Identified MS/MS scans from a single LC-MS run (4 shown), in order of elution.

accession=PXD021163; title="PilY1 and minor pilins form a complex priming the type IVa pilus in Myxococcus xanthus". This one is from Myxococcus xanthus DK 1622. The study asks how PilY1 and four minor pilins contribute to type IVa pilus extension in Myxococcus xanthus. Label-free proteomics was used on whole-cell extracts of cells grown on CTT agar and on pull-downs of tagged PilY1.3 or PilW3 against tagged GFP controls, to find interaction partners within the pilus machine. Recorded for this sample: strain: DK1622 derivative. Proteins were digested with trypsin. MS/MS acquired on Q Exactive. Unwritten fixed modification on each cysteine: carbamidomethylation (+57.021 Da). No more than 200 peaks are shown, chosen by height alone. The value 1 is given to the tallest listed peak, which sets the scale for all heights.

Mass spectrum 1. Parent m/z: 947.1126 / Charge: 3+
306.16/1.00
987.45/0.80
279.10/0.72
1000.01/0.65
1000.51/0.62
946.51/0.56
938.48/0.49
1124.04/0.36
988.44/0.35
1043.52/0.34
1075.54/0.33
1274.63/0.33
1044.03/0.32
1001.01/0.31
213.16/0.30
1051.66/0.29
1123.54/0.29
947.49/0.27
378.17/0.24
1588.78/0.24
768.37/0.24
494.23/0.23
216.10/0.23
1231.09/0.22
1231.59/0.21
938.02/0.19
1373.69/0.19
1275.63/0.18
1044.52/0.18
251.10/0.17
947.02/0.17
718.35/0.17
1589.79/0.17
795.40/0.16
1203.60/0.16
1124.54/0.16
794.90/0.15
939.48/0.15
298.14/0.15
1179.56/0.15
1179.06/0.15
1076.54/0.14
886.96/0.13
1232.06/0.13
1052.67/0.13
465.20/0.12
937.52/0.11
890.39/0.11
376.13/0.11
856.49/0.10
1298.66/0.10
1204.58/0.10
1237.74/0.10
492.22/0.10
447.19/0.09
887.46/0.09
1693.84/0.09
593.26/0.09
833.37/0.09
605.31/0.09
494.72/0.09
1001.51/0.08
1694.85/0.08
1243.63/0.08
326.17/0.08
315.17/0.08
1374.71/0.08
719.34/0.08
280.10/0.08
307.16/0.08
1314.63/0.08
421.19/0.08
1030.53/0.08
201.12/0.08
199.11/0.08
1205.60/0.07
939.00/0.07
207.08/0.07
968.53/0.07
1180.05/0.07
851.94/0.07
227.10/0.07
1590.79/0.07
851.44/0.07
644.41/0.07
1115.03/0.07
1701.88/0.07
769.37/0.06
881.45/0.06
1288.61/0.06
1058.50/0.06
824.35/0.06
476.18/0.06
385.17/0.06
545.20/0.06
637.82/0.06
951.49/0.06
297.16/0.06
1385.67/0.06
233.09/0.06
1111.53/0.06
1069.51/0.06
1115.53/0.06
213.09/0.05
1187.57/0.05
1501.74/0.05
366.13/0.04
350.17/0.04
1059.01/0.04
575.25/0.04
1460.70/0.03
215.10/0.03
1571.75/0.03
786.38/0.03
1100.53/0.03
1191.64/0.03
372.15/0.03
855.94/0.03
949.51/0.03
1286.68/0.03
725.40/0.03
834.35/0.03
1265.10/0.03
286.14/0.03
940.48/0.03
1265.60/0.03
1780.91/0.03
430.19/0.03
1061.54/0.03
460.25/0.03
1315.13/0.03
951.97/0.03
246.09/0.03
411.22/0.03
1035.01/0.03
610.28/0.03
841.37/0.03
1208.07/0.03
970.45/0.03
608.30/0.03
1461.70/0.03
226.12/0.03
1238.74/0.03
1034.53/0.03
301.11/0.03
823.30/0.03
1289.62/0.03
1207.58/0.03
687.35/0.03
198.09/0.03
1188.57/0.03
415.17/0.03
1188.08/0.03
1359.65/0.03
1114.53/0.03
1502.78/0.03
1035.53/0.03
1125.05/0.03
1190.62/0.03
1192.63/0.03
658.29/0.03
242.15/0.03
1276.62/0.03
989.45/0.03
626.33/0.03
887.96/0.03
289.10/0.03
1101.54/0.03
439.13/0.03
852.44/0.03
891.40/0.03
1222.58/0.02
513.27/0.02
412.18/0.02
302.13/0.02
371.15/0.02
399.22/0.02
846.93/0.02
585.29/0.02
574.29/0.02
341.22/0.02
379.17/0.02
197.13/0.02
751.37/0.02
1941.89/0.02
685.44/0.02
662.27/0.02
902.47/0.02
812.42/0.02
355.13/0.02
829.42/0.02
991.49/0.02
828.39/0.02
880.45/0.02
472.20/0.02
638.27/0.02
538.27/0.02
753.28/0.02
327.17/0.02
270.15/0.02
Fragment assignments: 306.16 (y2 +MR); 421.19 (y3 +D); 492.22 (y4 +A); 605.31 (y5 +L); 768.37 (y6 +Y); 881.45 (y7 +I); 938.48 (y8 +G); 1075.54 (y9 +H); 538.27 (y9++); 1203.60 (y10 +Q); 1274.63 (y11 +A); 637.82 (y11++); 1373.69 (y12 +V); 687.35 (y12++); 1501.74 (y13 +Q); 751.37 (y13++); 1588.78 (y14 +S); 794.90 (y14++); 1701.88 (y15 +L); 851.44 (y15++); 886.96 (y16++ +A); 951.49 (y17++ +E); 1000.01 (y18++ +P); 1043.52 (y19++ +S); 1123.54 (y20++ +C); 1187.57 (y21++ +Q); 1231.09 (y22++ +S); 279.10 (b2 +YD); 378.17 (b3 +V); 465.20 (b4 +S); 593.26 (b5 +Q); 753.28 (b6 +C); 1058.50 (y9-NH3); 1571.75 (y14-NH3); 786.38 (y14-NH3++); 991.49 (y18-NH3++); 1034.53 (y19-H2O++); 1035.01 (y19-NH3++); 1114.53 (y20-H2O++); 1115.03 (y20-NH3++); 1179.06 (y21-NH3++); 1222.58 (y22-NH3++); 447.19 (b4-H2O); 575.25 (b5-H2O); 823.30 (b7-NH3); 970.45 (b18-H2O++); 251.10 (a2); 350.17 (a3); 198.09 (internal SQ-H2O); 199.11 (internal PE-CO); 201.12 (internal LS); 215.10 (internal DV); 216.10 (internal SQ); 227.10 (internal PE); 289.10 (internal QC); 297.16 (internal VSQ-H2O); 298.14 (internal PEA); 302.13 (internal DVS); 315.17 (internal VSQ); 376.13 (internal SQC); 385.17 (internal SPEA); 411.22 (internal PEAL); 280.10 (b2 iso1); 307.16 (y2 iso1); 379.17 (b3 iso1); 795.40 (y14++ iso1); 851.94 (y15++ iso1); 852.44 (y15++ iso2); 887.46 (y16++ iso1); 887.96 (y16++ iso2); 1000.51 (y18++ iso1); 1001.01 (y18++ iso2); 1001.51 (y18++ iso3); 1044.03 (y19++ iso1); 1044.52 (y19++ iso2); 1076.54 (y9 iso1); 1124.04 (y20++ iso1); 1124.54 (y20++ iso2); 1179.56 (y21-NH3++ iso1); 1180.05 (y21-NH3++ iso2); 1188.08 (y21++ iso1); 1188.57 (y21++ iso2); 1231.59 (y22++ iso1); 1275.63 (y11 iso1); 1276.62 (y11 iso2); 1589.79 (y14 iso1); 1590.79 (y14 iso2)
Putative peptide: YDVSQCSPEALSQVAQHGIYLADMR isolated at M+1
Reliability: almost certain
PTMs: only the fixed ones | Monoisotopic mass: 2837.3113 Da | Intensity explained: 60% | Backbone bonds with an ion: 22 of 24 | Residues the ladder does not order: Y1-D2, M24-R25

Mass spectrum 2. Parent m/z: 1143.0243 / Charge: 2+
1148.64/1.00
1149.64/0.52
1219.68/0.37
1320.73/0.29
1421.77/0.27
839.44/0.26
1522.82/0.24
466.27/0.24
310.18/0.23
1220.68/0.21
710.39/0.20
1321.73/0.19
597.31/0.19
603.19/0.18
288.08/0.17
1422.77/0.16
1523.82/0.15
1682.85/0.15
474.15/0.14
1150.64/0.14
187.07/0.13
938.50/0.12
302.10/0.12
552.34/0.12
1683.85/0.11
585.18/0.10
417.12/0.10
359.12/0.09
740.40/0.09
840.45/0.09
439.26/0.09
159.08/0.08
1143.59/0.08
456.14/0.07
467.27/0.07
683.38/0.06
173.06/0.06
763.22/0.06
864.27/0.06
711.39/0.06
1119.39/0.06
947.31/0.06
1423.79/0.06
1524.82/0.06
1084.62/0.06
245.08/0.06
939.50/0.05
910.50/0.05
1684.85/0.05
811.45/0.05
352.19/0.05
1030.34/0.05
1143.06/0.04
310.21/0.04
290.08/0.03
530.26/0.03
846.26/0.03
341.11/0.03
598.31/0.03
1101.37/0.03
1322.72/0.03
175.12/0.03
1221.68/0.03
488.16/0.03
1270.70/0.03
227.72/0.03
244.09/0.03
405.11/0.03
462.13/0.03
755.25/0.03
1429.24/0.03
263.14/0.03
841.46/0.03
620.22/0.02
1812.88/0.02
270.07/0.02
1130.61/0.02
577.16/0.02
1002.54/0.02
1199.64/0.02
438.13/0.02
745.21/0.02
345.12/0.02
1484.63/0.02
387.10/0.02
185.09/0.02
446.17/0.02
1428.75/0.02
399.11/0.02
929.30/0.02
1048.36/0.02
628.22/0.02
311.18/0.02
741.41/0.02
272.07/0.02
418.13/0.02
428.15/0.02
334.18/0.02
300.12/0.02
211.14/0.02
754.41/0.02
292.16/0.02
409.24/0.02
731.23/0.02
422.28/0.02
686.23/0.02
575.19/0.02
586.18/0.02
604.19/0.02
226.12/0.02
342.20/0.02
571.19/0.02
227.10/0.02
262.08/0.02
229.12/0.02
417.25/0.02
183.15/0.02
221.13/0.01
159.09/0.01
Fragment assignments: 310.18 (y2 +YK); 409.24 (y3 +V); 466.27 (y4 +G); 597.31 (y5 +M); 710.39 (y6 +L); 938.50 (y8 +VE); 1148.64 (y10 +PL); 1219.68 (y11 +A); 1320.73 (y12 +T); 1421.77 (y13 +T); 1522.82 (y14 +T); 1682.85 (y15 +C); 187.07 (b2 +DA); 302.10 (b3 +N[+0.9840]); 359.12 (b4 +G); 474.15 (b5 +D); 603.19 (b6 +E); 763.22 (b7 +C); 864.27 (b8 +T); 292.16 (y2-H2O); 341.11 (b4-H2O); 456.14 (b5-H2O); 585.18 (b6-H2O); 745.21 (b7-H2O); 846.26 (b8-H2O); 947.31 (b9-H2O); 1048.36 (b10-H2O); 1119.39 (b11-H2O); 159.08 (a2); 575.19 (a6); 173.06 (internal N[+0.9840]G); 183.15 (internal PL-CO); 211.14 (internal PL); 229.12 (internal VE); 244.09 (internal AN[+0.9840]G); 245.08 (internal DE); 262.08 (internal CT); 263.14 (internal VY); 272.07 (internal EC-H2O); 288.08 (internal N[+0.9840]GD); 290.08 (internal EC); 310.21 (internal PLV); 342.20 (internal LVE); 387.10 (internal DEC-H2O); 405.11 (internal DEC); 417.12 (internal N[+0.9840]GDE); 439.26 (internal PLVE); 462.13 (internal GDEC); 552.34 (internal PLVEL); 683.38 (internal PLVELM); 311.18 (y2 iso1); 418.13 (internal N[+0.9840]GDE iso1); 467.27 (y4 iso1); 586.18 (b6-H2O iso1); 598.31 (y5 iso1); 604.19 (b6 iso1); 711.39 (y6 iso1); 939.50 (y8 iso1); 1149.64 (y10 iso1); 1150.64 (y10 iso2); 1220.68 (y11 iso1); 1221.68 (y11 iso2); 1321.73 (y12 iso1); 1322.72 (y12 iso2); 1422.77 (y13 iso1); 1423.79 (y13 iso2); 1523.82 (y14 iso1); 1524.82 (y14 iso2); 1683.85 (y15 iso1); 1684.85 (y15 iso2)
Putative peptide: DAN[+0.9840]GDECTTTAPLVELMGVYK
Reliability: almost certain
PTMs: deamidation on N3 | Monoisotopic mass: 2284.0239 Da | Precursor mass error: +4.4 ppm | Intensity explained: 82% | Backbone bonds with an ion: 16 of 20 | Residues the ladder does not order: D1-A2, P12-L13, V14-E15, Y20-K21

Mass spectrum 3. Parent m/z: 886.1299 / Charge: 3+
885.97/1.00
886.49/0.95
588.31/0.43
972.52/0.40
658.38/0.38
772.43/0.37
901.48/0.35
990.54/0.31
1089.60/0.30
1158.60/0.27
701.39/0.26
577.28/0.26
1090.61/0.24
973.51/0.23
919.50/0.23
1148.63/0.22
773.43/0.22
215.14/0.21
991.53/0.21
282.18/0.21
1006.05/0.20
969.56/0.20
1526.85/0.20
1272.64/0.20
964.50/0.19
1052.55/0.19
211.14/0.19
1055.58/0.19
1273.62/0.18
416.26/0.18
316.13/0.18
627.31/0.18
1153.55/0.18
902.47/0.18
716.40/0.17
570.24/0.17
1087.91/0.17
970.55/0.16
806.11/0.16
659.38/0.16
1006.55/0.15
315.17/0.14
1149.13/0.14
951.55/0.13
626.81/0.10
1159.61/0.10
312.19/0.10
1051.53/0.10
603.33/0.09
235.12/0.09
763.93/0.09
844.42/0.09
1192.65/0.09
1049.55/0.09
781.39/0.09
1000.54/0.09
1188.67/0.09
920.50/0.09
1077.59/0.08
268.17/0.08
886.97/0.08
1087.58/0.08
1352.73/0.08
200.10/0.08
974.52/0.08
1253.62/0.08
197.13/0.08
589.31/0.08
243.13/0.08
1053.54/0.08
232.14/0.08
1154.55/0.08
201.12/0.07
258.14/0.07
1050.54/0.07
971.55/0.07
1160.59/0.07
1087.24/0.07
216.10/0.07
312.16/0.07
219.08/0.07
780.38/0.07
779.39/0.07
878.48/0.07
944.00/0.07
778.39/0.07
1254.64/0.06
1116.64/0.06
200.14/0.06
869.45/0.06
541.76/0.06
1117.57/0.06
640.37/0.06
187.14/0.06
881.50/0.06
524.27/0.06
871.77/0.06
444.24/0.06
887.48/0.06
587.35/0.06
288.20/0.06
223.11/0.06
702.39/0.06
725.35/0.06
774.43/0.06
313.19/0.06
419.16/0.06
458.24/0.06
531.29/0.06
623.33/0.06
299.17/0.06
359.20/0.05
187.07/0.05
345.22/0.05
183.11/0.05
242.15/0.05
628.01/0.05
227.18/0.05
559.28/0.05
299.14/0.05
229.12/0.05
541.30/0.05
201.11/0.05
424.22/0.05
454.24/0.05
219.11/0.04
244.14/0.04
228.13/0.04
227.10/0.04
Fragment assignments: 232.14 (y2 +GR); 345.22 (y3 +I); 416.26 (y4 +A); 531.29 (y5 +D); 588.31 (y6 +G); 701.39 (y7 +L); 772.43 (y8 +A); 901.48 (y9 +E); 972.52 (y10 +A); 1158.60 (y11 +W); 1273.62 (y12 +N[+0.9840]); 844.42 (y16++); 1049.55 (y20++); 258.14 (b2 +KE); 658.38 (b6); 969.56 (b9 +PLT); 541.30 (b5-H2O); 640.37 (b6-H2O); 951.55 (b9-H2O); 869.45 (b16-H2O++); 242.15 (internal ALG); 312.19 (internal PLT); 316.13 (internal PAM[+15.9949]); 589.31 (y6 iso1); 659.38 (b6 iso1); 973.51 (y10 iso1); 974.52 (y10 iso2); 1159.61 (y11 iso1)
Putative peptide: KELSTVPLTPAM[+15.9949]VN[+0.9840]WAEALGDAIGR
Reliability: highly likely
PTMs: oxidation on M12 and deamidation on N14 | Monoisotopic mass: 2655.3578 Da | Precursor mass error: +3.8 ppm | Intensity explained: 28% | Backbone bonds with an ion: 15 of 24 | Residues the ladder does not order: K1-E2, L3-T5, P7-T9, P10-V13, G24-R25

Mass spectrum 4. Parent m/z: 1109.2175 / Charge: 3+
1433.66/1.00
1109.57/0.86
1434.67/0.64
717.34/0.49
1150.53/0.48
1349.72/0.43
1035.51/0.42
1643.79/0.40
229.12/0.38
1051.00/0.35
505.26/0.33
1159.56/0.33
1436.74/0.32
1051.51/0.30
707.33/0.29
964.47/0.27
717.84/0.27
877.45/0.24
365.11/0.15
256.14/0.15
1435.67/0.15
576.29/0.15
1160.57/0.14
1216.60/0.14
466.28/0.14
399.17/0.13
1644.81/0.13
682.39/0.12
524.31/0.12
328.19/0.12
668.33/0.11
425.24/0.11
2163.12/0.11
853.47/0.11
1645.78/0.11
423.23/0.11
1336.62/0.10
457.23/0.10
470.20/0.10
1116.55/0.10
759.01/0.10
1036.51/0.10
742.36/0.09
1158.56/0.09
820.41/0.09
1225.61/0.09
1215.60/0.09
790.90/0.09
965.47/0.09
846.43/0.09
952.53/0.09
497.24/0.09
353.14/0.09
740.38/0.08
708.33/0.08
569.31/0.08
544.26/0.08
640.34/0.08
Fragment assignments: 505.26 (y4); 576.29 (y5 +A); 707.33 (y6 +M); 820.41 (y7 +L); 877.45 (y8 +G); 964.47 (y9 +S); 1035.51 (y10 +A); 1150.53 (y11 +D); 1336.62 (y12 +W); 1433.66 (y13 +P); 717.34 (y13++); 1643.79 (y15 +PL); 1051.00 (y20++); 229.12 (b2 +DL); 328.19 (b3 +V); 457.23 (b4 +E); 544.26 (b5 +S); 740.38 (b7 +PV); 853.47 (b8 +L); 952.53 (b9 +V); 1225.61 (b12 +DGT); 399.17 (internal PWD); 470.20 (internal PWDA); 524.31 (internal PVLVD); 708.33 (y6 iso1); 717.84 (y13++ iso1); 965.47 (y9 iso1); 1036.51 (y10 iso1); 1051.51 (y20++ iso1); 1434.67 (y13 iso1); 1435.67 (y13 iso2); 1644.81 (y15 iso1)
Putative peptide: DLVESPVLVDGTPDGTSPLPWDASGLMAGLCR
Reliability: highly likely
PTMs: only the fixed ones | Monoisotopic mass: 3324.6006 Da | Precursor mass error: +9.0 ppm | Intensity explained: 64% | Backbone bonds with an ion: 19 of 31 | Residues the ladder does not order: D1-L2, P6-V7, D10-T12, P13-S17, P18-L19, G29-R32